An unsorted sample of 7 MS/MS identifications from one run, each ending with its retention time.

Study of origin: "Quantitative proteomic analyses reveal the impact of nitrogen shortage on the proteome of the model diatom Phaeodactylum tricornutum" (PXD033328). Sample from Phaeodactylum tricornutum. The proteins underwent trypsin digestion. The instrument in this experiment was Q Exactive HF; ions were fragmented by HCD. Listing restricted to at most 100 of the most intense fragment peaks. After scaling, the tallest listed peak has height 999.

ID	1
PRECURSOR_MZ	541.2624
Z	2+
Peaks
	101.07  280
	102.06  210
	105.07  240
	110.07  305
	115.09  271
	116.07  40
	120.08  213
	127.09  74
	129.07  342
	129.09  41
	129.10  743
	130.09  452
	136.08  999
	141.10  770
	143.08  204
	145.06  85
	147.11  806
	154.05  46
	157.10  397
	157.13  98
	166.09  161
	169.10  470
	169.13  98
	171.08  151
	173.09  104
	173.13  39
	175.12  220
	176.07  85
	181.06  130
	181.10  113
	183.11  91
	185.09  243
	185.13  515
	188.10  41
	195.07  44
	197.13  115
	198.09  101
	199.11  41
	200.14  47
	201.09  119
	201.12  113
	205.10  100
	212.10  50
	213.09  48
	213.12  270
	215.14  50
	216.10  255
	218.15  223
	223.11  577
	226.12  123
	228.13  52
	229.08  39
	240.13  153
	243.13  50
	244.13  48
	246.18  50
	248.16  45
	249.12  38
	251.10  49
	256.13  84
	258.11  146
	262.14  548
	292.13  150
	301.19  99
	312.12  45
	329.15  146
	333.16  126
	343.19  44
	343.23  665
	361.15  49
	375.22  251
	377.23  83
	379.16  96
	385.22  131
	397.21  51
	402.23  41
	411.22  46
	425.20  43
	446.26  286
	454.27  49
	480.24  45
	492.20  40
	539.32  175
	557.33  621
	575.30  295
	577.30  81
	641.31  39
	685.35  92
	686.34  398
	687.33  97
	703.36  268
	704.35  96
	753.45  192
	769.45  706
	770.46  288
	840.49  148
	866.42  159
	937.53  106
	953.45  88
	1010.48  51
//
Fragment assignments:
147.11,y1 +K
262.14,y2 +D
375.22,y3 +I
446.26,y4 +A
575.30,y5 +E
703.36,y6 +Q
866.42,y7 +Y
953.45,y8 +S
1010.48,y9 +G
129.07,b2 +AG
216.10,b3 +S
379.16,b4 +Y
129.10,y1-H2O
130.09,y1-NH3
244.13,y2-H2O
685.35,y6-H2O
686.34,y6-NH3
425.20,y7-NH3²⁺
198.09,b3-H2O
361.15,b4-H2O
101.07,a2
188.10,a3
329.15,internal-QEA
102.06,immonium E
136.08,immonium Y
Peptide: AGSYQEAIDK - 99%
Retention time: 16.2 min

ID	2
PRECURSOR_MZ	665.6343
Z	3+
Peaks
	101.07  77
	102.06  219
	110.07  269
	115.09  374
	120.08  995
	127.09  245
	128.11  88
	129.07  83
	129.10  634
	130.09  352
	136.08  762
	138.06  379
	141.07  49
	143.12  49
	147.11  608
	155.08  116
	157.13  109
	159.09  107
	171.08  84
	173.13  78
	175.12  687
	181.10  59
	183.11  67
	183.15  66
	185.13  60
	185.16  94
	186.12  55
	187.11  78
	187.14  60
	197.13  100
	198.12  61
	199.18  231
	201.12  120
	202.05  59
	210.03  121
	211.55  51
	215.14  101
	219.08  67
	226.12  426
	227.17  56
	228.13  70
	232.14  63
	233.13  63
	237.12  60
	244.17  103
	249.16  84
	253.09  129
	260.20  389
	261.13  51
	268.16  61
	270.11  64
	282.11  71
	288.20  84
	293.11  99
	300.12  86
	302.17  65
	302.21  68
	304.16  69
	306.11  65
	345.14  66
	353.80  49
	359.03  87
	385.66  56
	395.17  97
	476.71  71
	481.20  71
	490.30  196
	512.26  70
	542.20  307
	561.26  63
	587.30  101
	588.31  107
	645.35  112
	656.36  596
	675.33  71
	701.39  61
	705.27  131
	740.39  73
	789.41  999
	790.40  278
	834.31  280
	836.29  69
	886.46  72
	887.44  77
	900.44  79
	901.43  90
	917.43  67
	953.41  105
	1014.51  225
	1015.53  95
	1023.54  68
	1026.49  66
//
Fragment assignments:
175.12,y1 +R
288.20,y2 +I
490.30,y4 +TT
789.41,y7 +PSD
1014.51,y9 +PQ
253.09,b2 +HD
395.17,b4 +AA
542.20,b5 +M(ox)
705.27,b6 +Y
834.31,b7 +E
186.12,y3-H2O²⁺
675.33,y6-NH3
900.44,y8-NH3
282.11,internal-PSD-H2O
300.12,internal-PSD
101.07,immonium Q
102.06,immonium E
110.07,immonium H
120.08,immonium F
136.08,immonium Y
Peptide: HDAAM(ox)YEFPQPSDTTIR - 99%
Retention time: 46.7 min

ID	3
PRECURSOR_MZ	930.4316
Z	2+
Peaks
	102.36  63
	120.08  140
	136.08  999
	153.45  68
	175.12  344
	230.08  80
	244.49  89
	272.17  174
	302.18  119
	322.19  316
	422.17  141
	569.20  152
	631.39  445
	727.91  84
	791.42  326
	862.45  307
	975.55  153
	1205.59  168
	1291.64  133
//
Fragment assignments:
175.12,y1 +R
322.19,y2 +F
631.39,y5 +PIV
791.42,y6 +C(cam)
862.45,y7 +A
975.55,y8 +L
1291.64,y12
422.17,b3 +(pyro)-QFY
569.20,b4 +M(ox)
120.08,immonium F
136.08,immonium Y
Peptide: (pyro)-QFYM(ox)SGGDLAC(cam)PIVFR - 90%
Retention time: 104.4 min

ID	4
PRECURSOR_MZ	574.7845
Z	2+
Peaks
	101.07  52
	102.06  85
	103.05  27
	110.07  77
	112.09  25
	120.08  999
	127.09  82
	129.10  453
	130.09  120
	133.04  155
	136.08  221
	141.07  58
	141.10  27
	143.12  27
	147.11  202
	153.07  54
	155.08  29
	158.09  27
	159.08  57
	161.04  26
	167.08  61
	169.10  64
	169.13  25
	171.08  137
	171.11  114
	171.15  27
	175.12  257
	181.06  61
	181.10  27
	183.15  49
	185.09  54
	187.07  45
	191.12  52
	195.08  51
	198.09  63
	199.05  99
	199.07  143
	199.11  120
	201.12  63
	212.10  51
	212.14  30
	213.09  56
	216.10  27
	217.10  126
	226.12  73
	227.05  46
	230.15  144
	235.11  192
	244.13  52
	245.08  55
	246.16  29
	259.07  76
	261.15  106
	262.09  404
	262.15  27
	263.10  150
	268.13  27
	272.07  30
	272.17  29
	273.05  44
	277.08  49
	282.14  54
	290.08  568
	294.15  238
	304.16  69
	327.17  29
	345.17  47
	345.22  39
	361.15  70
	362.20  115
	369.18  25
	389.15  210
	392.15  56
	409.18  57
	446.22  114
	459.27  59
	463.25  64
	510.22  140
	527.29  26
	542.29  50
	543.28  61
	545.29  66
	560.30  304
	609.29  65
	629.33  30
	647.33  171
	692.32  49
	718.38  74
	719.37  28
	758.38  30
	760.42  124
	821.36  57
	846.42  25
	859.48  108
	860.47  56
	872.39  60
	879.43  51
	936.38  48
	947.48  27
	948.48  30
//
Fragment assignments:
147.11,y1 +K
261.15,y2 +N
362.20,y3 +T
463.25,y4 +T
560.30,y5 +P
647.33,y6 +S
760.42,y7 +L
859.48,y8 +V
290.08,b2 +C(cam)E
389.15,b3 +V
129.10,y1-H2O
130.09,y1-NH3
244.13,y2-NH3
345.17,y3-NH3
446.22,y4-NH3
542.29,y5-H2O
629.33,y6-H2O
272.07,b2-H2O
133.04,a1
262.09,a2
361.15,a3
102.06,immonium E
Peptide: C(cam)EVLSPTTNK - 99%
Retention time: 17.1 min

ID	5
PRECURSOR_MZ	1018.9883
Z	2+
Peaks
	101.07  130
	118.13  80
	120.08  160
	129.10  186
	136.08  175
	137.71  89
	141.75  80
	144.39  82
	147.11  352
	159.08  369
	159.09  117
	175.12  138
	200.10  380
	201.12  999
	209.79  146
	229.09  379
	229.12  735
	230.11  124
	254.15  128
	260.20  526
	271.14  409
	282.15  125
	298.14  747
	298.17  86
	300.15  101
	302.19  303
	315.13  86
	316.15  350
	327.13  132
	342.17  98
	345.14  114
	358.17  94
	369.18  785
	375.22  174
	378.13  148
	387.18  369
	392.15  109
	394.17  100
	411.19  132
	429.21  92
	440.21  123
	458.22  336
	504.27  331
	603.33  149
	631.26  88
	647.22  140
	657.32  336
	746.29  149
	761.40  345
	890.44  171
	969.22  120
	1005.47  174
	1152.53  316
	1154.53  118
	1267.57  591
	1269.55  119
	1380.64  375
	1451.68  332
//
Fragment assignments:
147.11,y1 +K
260.20,y2 +L
375.22,y3 +D
504.27,y4 +E
603.33,y5 +V
761.40,y7 +GT
890.44,y8 +E
1005.47,y9 +D
1152.53,y10 +F
1267.57,y11 +D
1380.64,y12 +I
1451.68,y13 +A
229.12,b2 +DL
316.15,b3 +S
387.18,b4 +A
458.22,b5 +A
657.32,b7 +QA
129.10,y1-H2O
298.14,b3-H2O
369.18,b4-H2O
440.21,b5-H2O
201.12,a2
159.08,internal-SA
200.10,internal-AQ
230.11,internal-SAA
271.14,internal-AAQ
300.15,internal-AID
378.13,internal-DFD
101.07,immonium Q
120.08,immonium F
Peptide: DLSAAQAIDFDEGTVEDLK - 99%
Retention time: 86.2 min

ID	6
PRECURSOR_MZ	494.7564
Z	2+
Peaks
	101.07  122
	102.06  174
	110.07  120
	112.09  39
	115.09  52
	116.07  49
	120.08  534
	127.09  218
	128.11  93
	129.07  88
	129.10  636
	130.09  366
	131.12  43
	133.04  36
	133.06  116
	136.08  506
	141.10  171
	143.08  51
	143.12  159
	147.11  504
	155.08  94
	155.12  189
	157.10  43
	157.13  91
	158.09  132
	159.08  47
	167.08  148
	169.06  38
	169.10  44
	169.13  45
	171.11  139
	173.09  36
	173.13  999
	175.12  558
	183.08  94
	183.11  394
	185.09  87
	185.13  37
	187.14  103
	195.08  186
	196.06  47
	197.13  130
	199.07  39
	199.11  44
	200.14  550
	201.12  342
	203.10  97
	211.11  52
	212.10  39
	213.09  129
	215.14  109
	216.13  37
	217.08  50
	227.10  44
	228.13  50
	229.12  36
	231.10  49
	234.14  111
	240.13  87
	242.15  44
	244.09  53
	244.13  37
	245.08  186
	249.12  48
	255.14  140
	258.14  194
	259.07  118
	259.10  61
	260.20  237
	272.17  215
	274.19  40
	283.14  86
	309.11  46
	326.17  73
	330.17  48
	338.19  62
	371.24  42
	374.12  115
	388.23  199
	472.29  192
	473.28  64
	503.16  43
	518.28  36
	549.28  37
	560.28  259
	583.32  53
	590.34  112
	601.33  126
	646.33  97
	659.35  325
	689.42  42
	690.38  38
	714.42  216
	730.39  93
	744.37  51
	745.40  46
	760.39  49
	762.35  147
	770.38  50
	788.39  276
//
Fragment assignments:
175.12,y1 +R
274.19,y2 +V
388.23,y3 +N
560.28,y5 +GD
659.35,y6 +V
788.39,y7 +E
201.12,b2 +SI
330.17,b3 +E
158.09,y1-NH3
770.38,y7-H2O
183.11,b2-H2O
173.13,a2
102.06,immonium E
112.09,immonium R-NH3
Peptide: SIEVGDNVR - 98%
Retention time: 19.3 min

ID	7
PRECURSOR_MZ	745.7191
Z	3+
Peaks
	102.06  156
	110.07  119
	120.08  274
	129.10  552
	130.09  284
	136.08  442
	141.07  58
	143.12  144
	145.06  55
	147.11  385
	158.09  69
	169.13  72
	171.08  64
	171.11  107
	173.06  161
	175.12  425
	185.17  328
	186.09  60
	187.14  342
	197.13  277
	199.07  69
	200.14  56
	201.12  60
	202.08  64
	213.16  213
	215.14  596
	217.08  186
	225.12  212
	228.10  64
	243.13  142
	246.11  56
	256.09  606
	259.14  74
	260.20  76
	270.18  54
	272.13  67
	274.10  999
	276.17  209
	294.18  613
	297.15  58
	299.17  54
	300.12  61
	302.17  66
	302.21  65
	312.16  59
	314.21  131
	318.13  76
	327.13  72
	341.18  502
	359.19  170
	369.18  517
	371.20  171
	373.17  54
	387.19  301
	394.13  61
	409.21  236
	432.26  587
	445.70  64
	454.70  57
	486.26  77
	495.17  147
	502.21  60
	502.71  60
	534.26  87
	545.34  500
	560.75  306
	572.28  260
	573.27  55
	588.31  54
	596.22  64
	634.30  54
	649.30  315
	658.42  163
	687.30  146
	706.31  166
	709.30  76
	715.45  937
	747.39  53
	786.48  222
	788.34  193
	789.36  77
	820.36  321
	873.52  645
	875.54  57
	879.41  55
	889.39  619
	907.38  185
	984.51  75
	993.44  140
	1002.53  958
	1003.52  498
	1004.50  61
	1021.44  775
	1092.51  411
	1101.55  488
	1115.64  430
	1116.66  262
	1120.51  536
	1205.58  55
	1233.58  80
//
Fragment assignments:
175.12,y1 +R
276.17,y2 +T
432.26,y4 +GV
545.34,y5 +L
658.42,y6 +I
715.45,y7 +G
786.48,y8 +A
873.52,y9 +S
1115.64,y11 +IE
371.20,b3 +RVD
534.26,b4 +Y
649.30,b5 +D
706.31,b6 +G
820.36,b7 +N
907.38,b8 +S
1021.44,b9 +N
1120.51,b10 +V
560.75,b10²⁺
1233.58,b11 +I
789.36,b15²⁺
158.09,y1-NH3
259.14,y2-NH3
889.39,b8-H2O
502.21,b9-H2O²⁺
502.71,b9-NH3²⁺
993.44,a9
1092.51,a10
1205.58,a11
270.18,internal-LGV
394.13,internal-DYD
102.06,immonium E
136.08,immonium Y
Peptide: RVDYDGNSNVIESAGILGVTR - 99%
Retention time: 68.6 min